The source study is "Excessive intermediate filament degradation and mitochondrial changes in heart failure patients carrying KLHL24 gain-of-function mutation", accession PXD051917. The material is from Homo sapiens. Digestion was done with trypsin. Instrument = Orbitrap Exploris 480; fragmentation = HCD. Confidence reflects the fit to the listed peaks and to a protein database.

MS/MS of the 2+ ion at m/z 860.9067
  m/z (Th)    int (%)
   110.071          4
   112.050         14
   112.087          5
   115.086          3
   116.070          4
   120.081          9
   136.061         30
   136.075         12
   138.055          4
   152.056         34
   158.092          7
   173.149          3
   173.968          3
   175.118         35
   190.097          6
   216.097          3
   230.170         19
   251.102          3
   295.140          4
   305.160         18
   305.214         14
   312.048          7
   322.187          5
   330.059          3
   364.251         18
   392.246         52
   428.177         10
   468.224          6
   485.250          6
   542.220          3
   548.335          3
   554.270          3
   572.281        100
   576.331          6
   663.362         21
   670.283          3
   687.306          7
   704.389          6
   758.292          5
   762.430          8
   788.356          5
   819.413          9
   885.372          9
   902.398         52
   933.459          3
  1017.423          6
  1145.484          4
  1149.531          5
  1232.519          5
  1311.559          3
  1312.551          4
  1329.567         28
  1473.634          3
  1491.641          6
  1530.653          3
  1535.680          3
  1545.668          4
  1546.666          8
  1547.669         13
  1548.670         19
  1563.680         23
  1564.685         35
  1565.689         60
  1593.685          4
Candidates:
  (tmtpro)-SPSQDNTDSYFR: 99%
Modifications: a TMTpro tag on the N-terminus | Theoretical neutral mass: 1719.8025 Da | Precursor error: -2.1 ppm | Bond coverage: 11 of 11 | Source protein: Ras GTPase-activating protein nGAP (RASAL2, Q9UJF2) | Protein positions: 663-674 | Protein's organism: Homo sapiens | Precursor neutral mass: 1719.799 Da
Fragment matches:
- 175.118: y1
- 322.187: y2
- 485.250: y3
- 572.281: y4
- 687.306: y5
- 788.356: y6
- 902.398: y7
- 1017.423: y8
- 1145.484: y9
- 1232.519: y10
- 1329.567: y11
- 392.246: b1
- 576.331: b3
- 704.389: b4
- 819.413: b5
- 933.459: b6
- 1149.531: b8
- 158.092: y1-NH3
- 305.160: y2-NH3
- 468.224: y3-NH3
- 554.270: y4-H2O
- 670.283: y5-NH3
- 885.372: y7-NH3
- 1311.559: y11-H2O
- 1312.551: y11-NH3
- 364.251: a1
- 548.335: a3
- 216.097: internal SQ
- 251.102: internal SY
- 428.177: internal PSQD
- 542.220: internal PSQDN
- 112.087: imm(R-NH3)
- 120.081: imm(F)
- 136.075: imm(Y)
- 305.214: tag ion